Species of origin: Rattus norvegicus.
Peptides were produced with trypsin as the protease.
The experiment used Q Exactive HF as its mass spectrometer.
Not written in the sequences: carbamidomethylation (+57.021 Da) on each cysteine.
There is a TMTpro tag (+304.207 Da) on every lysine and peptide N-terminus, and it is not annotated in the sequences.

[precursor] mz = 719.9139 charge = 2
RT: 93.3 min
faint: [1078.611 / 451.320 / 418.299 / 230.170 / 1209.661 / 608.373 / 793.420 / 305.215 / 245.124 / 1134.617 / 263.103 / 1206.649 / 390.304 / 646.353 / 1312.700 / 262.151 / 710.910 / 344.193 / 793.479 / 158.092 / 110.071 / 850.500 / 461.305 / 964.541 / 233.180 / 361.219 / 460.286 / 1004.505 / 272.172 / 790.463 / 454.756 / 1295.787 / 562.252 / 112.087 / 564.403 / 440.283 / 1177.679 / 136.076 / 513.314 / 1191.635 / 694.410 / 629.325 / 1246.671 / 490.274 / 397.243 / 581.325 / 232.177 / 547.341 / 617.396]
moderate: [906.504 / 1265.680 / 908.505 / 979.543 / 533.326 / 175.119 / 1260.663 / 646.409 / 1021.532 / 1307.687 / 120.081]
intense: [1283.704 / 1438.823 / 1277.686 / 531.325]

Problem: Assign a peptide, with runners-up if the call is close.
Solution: LDIFDAVVSR
How sure: near certain

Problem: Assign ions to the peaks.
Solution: 112.087 imm(R-NH3); 120.081 imm(F); 158.092 y1-NH3; 175.119 y1; 245.124 y2-NH3; 262.151 y2; 305.215 cleaved tag; 344.193 y3-NH3; 361.219 y3; 390.304 a1; 418.299 b1; 460.286 y4; 513.314 y5-H2O; 531.325 y5; 533.326 b2; 629.325 y6-NH3; 646.353 y6; 646.409 b3; 710.910 precursor-H2O²⁺; 793.420 y7; 793.479 b4; 906.504 y8; 908.505 b5; 979.543 b6; 1004.505 y9-NH3; 1021.532 y9; 1078.611 b7; 1177.679 b8; 1438.823 precursor

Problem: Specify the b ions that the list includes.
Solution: b1, b2, b3, b4, b5, b6, b7 and b8.